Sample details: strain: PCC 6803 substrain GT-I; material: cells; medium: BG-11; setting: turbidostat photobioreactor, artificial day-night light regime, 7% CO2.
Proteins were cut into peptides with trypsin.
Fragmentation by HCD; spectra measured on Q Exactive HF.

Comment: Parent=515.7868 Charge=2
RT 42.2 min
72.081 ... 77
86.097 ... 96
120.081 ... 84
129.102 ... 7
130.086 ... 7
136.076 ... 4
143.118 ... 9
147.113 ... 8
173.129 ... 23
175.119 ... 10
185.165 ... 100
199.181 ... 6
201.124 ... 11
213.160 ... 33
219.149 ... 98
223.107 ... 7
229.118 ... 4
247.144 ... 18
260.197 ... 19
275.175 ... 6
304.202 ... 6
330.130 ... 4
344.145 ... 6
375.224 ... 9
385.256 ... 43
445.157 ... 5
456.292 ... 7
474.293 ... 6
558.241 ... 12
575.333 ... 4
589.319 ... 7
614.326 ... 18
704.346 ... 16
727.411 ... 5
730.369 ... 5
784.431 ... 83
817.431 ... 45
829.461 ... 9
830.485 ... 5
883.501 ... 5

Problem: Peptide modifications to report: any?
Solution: No, none.

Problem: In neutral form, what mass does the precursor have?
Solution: Taking the proton mass 1.00728 off the m/z and then multiplying by 2 gives 1029.559 Da.

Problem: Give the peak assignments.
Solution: [(175.119, "y1"), (385.256, "y3"), (614.326, "y5"), (727.411, "y6"), (784.431, "y7"), (883.501, "y8"), (247.144, "b2"), (219.149, "a2"), (72.081, "Imm-V"), (86.097, "Imm-L/I"), (120.081, "Imm-F")]

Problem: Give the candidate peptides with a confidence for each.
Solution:
#1 FVGINDPLR (confident)

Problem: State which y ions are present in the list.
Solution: y1, y3, y5, y6, y7 and y8.

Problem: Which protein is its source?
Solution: PatA subfamily (sll0038, Q55448), residues 302 to 310.

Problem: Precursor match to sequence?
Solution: The deviation from the calculated m/z of 515.7876 is -1.6 ppm.

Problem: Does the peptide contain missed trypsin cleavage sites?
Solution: No site was missed.